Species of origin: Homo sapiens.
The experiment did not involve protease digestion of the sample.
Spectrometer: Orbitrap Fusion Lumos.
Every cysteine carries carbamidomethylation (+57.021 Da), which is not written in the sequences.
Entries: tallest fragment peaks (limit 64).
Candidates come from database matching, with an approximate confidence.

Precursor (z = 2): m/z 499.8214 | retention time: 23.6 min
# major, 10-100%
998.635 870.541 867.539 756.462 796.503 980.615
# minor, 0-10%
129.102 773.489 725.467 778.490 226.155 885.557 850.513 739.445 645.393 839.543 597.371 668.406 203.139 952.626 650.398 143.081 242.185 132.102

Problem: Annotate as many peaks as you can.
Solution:
| m/z | ion |
|---|---|
| 132.102 | y1 +L |
| 203.139 | y2 +A |
| 645.393 | y7 |
| 773.489 | y8 +K |
| 870.541 | y9 +P |
| 226.155 | b2 +KP |
| 597.371 | b6 |
| 725.467 | b7 +K |
| 796.503 | b8 +A |
| 867.539 | b9 +A |
| 756.462 | y8-NH3 |
| 778.490 | b8-H2O |
| 850.513 | b9-NH3 |
| 839.543 | a9 |
| 998.635 | p |
| 143.081 | int AA |

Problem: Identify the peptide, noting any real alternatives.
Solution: KPKATAKAAL
Match confidence: 0.99

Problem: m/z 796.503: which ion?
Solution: m/z 796.503, ion b8, the first 8 residues (KPKATAKA), charge 1+.

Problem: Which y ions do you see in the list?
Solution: y1, y2, y7, y8 and y9.